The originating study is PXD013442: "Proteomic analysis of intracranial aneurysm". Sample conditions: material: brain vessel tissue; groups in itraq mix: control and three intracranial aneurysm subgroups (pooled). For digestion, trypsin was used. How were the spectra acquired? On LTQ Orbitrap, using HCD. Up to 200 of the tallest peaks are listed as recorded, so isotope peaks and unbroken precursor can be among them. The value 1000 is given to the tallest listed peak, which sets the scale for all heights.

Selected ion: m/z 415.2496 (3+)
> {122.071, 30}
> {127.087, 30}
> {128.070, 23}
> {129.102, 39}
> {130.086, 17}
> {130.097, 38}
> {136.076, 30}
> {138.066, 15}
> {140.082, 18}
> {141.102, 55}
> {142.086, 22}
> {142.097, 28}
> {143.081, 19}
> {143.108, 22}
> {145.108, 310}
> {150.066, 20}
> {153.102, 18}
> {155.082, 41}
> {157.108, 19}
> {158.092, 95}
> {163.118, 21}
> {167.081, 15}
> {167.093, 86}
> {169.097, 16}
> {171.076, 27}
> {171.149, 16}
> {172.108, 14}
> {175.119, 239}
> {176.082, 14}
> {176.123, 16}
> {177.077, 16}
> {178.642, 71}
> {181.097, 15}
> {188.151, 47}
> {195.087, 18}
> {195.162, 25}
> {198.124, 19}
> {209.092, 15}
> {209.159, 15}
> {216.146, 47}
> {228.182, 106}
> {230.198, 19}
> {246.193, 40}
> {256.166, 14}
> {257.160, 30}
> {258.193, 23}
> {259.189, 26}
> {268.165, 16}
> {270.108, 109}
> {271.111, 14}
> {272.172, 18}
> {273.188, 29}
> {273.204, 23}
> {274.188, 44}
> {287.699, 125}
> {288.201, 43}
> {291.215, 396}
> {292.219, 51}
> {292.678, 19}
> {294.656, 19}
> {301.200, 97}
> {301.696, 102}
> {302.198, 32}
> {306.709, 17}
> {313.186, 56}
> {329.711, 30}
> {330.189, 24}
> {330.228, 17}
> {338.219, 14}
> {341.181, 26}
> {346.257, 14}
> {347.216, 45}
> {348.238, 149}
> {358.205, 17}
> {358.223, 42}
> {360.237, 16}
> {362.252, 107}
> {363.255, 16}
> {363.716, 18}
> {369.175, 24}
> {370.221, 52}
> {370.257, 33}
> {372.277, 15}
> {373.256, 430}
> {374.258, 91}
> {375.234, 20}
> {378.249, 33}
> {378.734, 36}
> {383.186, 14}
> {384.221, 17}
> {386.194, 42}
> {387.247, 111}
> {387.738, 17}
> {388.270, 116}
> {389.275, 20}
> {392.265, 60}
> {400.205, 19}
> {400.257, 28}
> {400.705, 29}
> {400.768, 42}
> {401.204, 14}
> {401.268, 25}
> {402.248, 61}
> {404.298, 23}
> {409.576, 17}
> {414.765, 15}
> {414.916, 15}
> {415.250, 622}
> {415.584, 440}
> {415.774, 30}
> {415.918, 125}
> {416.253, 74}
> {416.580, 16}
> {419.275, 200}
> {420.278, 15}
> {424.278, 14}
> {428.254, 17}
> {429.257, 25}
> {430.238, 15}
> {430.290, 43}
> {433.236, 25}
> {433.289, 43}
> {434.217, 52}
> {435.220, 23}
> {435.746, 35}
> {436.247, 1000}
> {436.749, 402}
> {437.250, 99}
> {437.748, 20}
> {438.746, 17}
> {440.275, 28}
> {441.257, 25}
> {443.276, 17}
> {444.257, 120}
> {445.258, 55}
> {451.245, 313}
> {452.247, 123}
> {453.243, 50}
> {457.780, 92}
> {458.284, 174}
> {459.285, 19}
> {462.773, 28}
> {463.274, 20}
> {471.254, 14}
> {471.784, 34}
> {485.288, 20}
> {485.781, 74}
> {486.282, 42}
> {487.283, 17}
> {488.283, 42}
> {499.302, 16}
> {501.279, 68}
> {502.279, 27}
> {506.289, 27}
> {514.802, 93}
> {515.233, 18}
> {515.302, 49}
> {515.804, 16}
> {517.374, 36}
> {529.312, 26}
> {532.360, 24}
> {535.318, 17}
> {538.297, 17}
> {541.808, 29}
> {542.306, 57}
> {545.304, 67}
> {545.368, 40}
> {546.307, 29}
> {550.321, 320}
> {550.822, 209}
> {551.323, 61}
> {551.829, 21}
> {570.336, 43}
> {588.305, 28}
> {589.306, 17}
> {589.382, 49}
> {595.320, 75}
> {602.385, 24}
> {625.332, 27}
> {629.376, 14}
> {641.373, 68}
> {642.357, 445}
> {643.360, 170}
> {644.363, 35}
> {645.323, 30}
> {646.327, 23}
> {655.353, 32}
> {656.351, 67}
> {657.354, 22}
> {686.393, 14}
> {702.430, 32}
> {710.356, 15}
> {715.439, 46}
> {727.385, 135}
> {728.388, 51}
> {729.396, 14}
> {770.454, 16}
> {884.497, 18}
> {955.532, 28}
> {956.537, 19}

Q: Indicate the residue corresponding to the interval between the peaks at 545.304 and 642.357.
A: The gap comes to 97.053. The residue that fits is proline (P), residue mass 97.053.

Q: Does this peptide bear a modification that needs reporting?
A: Yes. To be listed: an iTRAQ 4-plex tag on the N-terminus and an iTRAQ 4-plex tag on K3.

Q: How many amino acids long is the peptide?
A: Residue count: 9.

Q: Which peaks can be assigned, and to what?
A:
145.108 → intact tag
157.108 → y1-H2O
158.092 → y1-NH3
175.119 → y1
176.123 → y1 13C
188.151 → a1
216.146 → b1
257.160 → y2-NH3
270.108 → internal-PGD
271.111 → internal-PGD 13C
274.188 → y2
301.696 → b3^2
302.198 → b3^2 13C
330.189 → b2
369.175 → internal-PGDV
370.221 → b5-NH3^2
373.256 → y3
374.258 → y3 13C
378.734 → b5^2
409.576 → p-NH3^3
415.250 → p^3
415.584 → p^3 13C
415.918 → p^3 13C2
416.253 → p^3 13C3
436.247 → b6^2
436.749 → b6^2 13C
437.250 → b6^2 13C2
437.748 → b6^2 13C3
457.780 → y7^2
471.254 → y4-NH3
485.781 → b7^2
486.282 → b7^2 13C
488.283 → y4
506.289 → y8-NH3^2
514.802 → y8^2
515.302 → y8^2 13C
515.804 → y8^2 13C2
535.318 → b8^2
542.306 → internal-K(+144.10)PGD
545.304 → y5
546.307 → y5 13C
602.385 → b3
625.332 → y6-NH3
642.357 → y6
643.360 → y6 13C
644.363 → y6 13C2

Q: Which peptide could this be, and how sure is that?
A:
1. (+144.10)-ANK(+144.10)PGDVVR - 0.99

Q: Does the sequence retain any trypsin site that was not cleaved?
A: None present.

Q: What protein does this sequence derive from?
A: Cytosol aminopeptidase (LAP3, P28838), residues 343 to 351.

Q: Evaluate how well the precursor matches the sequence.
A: A theoretical m/z of 415.2502 puts the error at -1.5 ppm.

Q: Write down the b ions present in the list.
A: b1, b2, b3, b5, b6, b7 and b8.